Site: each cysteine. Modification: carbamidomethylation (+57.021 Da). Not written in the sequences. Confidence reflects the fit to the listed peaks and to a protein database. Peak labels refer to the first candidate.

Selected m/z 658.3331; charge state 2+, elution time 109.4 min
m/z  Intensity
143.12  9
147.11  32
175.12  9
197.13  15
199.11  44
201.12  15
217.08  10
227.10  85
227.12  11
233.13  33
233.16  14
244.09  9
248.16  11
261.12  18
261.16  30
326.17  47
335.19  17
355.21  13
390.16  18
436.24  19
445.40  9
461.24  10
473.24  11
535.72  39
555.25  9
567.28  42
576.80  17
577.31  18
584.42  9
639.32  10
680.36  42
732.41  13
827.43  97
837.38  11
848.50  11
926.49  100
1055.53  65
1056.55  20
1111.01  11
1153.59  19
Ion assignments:
y1 147.11
y2 248.16
y3 335.19
y4 436.24
y5 567.28
y6 680.36
y7 827.43
y8 926.49
y9 1055.53
y10^2 576.80
b2 261.12
b3 390.16
a2 233.13
int PE-CO 199.11
int PE 227.10
int FI-CO 233.16
int FI 261.16
int PEV 326.17
int PEVF 473.24
y10^2+i 577.31
Candidate peptides:
  YPEVFIMTSTK - 0.99
Modifications: none
Calculated mass: 1314.6530 Da
Mass error: -1.0 ppm
Intensity explained: 74%
Backbone bonds with an ion: 10 of 10
Protein: Prolyl oligopeptidase (B9G79_02160, A0A1Z3N4W7)
Position in protein: 633-643
Order not fixed by the main ion series: none

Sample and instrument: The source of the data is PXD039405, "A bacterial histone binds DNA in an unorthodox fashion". Recorded for this sample: organism: Bdellovibrio bacteriovorus; material: cells; extract: whole cell extract; method: Q Exactive, HCD, 120 min gradient. The proteins underwent trypsin digestion. Peptide fragmentation: HCD.